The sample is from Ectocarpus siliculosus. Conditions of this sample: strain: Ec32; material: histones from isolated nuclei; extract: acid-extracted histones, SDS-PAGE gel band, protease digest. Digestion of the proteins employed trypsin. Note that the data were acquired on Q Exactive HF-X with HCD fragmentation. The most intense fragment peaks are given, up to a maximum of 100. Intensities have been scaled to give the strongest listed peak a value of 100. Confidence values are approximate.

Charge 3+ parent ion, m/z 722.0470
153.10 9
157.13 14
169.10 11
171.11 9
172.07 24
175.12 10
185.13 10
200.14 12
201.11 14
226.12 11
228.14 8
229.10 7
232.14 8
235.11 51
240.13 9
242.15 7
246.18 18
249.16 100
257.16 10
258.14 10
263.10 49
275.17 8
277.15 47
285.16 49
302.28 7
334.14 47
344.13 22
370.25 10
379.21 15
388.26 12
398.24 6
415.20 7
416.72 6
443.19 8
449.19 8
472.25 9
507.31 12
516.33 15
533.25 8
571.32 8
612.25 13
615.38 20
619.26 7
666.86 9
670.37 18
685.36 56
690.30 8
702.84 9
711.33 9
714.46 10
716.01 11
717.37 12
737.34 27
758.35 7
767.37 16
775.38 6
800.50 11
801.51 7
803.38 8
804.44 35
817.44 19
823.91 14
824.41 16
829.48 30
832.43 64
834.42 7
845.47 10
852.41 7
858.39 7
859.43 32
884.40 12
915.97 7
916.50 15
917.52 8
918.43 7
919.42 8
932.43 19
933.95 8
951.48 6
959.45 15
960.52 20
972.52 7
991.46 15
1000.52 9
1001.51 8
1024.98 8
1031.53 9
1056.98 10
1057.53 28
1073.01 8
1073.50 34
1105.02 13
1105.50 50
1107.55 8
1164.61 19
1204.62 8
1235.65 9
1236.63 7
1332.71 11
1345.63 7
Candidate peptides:
- VRTDVNFPAGFMDVVQIQK (0.99)
Modified residues: none
Formula: C97H154N26O28S
Mass error: +2.1 ppm
Matched intensity: 29%
Bond coverage: 13 of 18
Protein match: 40S ribosomal protein S4 (Esi_0162_0045, D7FLZ5)
Protein's organism: Ectocarpus siliculosus
Neutral mass: 2163.119 Da
Labelled peaks:
275.17 y2
388.26 y3
615.38 y5
714.46 y6
829.48 y7
960.52 y8
1164.61 y10
1235.65 y11
666.86 y12^2
472.25 b4
571.32 b5
685.36 b6
832.43 b7
416.72 b7^2
1000.52 b9
1057.53 b10
1204.62 b11
775.38 b14^2
257.16 y2-18
258.14 y2-17
370.25 y3-18
277.15 b5-18^2
804.44 a7
972.52 a9
226.12 int. PAG
619.26 int. PAGFMD
Probably co-isolated: IYIGNLPMDVTEKDM[Oxidation]DDVFYKFGR [z=4] - y1 175.12, y2 232.14, y3 379.21, y4 507.31, y5 670.37, y6 817.44, y8 1031.53